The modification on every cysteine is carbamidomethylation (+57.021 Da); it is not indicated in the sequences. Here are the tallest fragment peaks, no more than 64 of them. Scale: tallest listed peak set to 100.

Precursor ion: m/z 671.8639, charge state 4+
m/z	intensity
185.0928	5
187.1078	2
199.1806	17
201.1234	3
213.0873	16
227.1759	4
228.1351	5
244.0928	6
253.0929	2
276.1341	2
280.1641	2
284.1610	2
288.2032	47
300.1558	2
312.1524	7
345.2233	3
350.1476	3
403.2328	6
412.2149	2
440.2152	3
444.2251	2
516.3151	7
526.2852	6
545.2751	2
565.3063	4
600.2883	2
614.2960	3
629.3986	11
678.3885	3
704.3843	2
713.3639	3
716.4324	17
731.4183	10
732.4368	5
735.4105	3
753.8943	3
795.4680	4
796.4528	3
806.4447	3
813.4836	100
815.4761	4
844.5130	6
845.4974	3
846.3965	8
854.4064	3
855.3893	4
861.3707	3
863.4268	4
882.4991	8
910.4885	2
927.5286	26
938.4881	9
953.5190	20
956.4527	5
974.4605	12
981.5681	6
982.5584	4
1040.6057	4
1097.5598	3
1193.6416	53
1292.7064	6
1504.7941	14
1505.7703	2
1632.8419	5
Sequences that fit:
  KHDAILFGAVGAPDVPDHISLWGLR, 99%
Formula: C124H190N34O33
Monoisotopic mass: 2683.4235 Da
Precursor mass error: +1.1 ppm
Intensity explained: 38%
Source protein: D-malate dehydrogenase (decarboxylating) (BJF96_g6587, A0A2J8BZI8)
Precursor neutral mass: 2683.426 Da
Fragment matches: 1193.6416 y10 | 288.2032 y2 | 953.5190 b9 | 1504.7941 y13 | 731.4183 y6 | 882.4991 b8 | 312.1524 int. PDV | 981.5681 y8 | 1292.7064 y11 | 844.5130 y7 | 228.1351 int. GAV | 1632.8419 y15 | 565.3063 b5 | 678.3885 b6 | 345.2233 y3 | 350.1476 int. PDH | 444.2251 int. SLWG | 704.3843 y12^2+ | 276.1341 int. FGA | 300.1558 int. DAI

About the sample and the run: Sampled organism(s): Verticillium dahliae JR2. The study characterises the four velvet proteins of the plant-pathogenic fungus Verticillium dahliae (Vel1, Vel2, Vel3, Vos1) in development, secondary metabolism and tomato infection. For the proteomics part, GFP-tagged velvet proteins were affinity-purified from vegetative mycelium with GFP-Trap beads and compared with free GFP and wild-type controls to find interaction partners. The sample: strain: JR2; material: mycelium; medium: potato dextrose medium; time: 72 h growth; extract: GFP-Trap affinity pull-down. The peptides come from proteins digested with trypsin. The instrument used was Q Exactive HF. These are deconvoluted peaks, so an ion of higher charge, the precursor included, can appear at its 1+ m/z.